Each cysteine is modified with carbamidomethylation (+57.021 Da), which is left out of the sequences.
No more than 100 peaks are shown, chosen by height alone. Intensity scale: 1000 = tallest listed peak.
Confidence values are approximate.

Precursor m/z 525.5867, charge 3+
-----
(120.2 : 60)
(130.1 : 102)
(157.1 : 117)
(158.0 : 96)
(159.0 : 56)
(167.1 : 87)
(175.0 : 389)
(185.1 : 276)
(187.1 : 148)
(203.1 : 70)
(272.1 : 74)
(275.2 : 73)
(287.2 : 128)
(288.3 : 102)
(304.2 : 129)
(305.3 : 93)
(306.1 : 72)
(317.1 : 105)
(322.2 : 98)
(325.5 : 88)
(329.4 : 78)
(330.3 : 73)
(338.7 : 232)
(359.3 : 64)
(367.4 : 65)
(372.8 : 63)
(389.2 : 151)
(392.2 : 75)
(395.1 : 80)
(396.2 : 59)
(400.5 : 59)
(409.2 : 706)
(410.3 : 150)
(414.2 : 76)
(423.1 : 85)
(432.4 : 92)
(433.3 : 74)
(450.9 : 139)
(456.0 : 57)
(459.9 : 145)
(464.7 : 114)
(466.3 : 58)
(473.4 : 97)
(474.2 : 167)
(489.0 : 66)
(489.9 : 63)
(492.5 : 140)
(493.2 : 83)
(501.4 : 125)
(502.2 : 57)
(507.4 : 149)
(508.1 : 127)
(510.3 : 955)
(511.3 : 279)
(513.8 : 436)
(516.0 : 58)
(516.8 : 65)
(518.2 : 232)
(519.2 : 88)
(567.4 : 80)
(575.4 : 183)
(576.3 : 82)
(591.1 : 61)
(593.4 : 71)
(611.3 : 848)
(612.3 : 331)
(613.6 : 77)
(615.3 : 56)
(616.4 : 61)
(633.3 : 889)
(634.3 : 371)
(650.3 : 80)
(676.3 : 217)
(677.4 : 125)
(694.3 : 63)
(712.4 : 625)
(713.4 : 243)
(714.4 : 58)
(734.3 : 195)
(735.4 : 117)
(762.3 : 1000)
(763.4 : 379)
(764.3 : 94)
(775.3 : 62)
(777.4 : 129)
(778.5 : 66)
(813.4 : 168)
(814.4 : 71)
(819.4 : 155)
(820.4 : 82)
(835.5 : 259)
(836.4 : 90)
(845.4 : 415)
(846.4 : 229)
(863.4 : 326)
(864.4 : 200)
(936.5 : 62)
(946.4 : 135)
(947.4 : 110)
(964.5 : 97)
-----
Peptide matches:
#1 FRVDDETTTTSFR [99%]
Mods: none
Error: +0.6 ppm
Residues whose order the peaks leave open: F1-D4
Fragment annotation: 157.1 y1-H2O, 175.0 y1, 287.2 b2-NH3, 304.2 b2 or y2-H2O, 322.2 y2, 392.2 y3-NH3, 409.2 y3, 410.3 y3 isotope, 423.1 b7-H2O++, 432.4 b7++, 493.2 y4-NH3, 510.3 y4, 511.3 y4 isotope, 518.2 b4, 519.2 b4 isotope, 611.3 y5, 612.3 y5 isotope, 615.3 b5-H2O, 633.3 b5, 634.3 b5 isotope, 694.3 y6-H2O, 712.4 y6, 713.4 y6 isotope, 762.3 b6, 763.4 b6 isotope, 813.4 y7, 814.4 y7 isotope, 845.4 b7-H2O, 846.4 b7-H2O isotope, 863.4 b7, 864.4 b7 isotope, 946.4 b8-H2O, 964.5 b8

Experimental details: The sample was obtained from Arabidopsis thaliana. The digesting enzyme was trypsin. Recorded on Orbitrap Fusion. Expect fragment mass errors of up to 0.5 m/z.